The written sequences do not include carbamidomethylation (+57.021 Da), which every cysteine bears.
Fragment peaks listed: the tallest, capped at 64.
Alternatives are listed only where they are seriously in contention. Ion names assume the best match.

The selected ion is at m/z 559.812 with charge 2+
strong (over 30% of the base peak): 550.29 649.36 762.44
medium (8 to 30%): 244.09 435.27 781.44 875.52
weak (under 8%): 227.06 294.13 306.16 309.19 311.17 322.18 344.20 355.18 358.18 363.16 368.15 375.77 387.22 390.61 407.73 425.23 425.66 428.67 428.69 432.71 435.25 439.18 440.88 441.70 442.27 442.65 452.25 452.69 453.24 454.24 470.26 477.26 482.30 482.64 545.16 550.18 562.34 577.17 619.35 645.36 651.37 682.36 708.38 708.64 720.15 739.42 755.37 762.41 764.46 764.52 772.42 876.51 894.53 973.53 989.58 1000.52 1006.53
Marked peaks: 227.06 b2-NH3+ | 244.09 b2+ | 322.18 y2+ | 435.27 y3+ | 452.25 b4-H2O+ | 470.26 b4+ | 550.29 y4+ | 649.36 y5+ | 762.44 y6+ | 875.52 y7+ | 989.58 y8+
Sequence: ENIIVDIFR
Match confidence: 99%
Modifications: none
Molecular formula: C51H83N13O15
Theoretical neutral mass: 1117.6132 Da
Residues whose order the peaks leave open: F8-R9

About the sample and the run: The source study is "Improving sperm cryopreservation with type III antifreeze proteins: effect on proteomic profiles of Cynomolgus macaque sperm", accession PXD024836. Sample details: organism: Macaca fascicularis; material: sperm. Cleaved with trypsin. Spectra were acquired on timsTOF Pro.